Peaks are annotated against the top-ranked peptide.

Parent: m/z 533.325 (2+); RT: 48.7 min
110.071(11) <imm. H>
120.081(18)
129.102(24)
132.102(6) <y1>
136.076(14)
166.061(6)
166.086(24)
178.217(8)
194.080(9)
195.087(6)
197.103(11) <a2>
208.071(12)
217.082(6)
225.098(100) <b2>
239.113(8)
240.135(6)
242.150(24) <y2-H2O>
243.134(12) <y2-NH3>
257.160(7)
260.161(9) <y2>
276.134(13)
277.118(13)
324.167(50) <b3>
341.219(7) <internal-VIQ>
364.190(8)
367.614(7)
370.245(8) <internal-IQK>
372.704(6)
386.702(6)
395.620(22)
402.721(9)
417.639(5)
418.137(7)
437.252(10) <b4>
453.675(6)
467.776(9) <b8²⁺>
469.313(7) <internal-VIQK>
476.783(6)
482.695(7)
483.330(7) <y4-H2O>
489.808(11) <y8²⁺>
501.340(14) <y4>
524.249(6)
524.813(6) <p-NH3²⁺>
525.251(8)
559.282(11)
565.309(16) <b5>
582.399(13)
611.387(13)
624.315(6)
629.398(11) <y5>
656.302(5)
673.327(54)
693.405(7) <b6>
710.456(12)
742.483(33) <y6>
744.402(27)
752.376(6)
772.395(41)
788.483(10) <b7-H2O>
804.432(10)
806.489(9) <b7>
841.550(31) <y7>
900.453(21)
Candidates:
#1 SHVIQKLQL (confidence 0.99)
Formula: C48H84N14O13; Bonds covered: 8 of 8; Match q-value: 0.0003; Protein match: L-serine dehydratase/L-threonine deaminase (SDS, P20132)

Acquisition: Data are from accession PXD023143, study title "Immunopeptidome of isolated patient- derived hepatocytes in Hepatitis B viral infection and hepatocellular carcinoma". Sample source (organism): Homo sapiens. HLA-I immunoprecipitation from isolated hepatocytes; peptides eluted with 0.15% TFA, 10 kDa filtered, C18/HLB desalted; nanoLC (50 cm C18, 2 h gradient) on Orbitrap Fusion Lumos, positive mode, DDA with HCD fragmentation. The sample: extract: HLA-I bound peptides (immunoprecipitation). No protease was added before measurement. Fragment spectra were generated by HCD and measured on Orbitrap Fusion Lumos.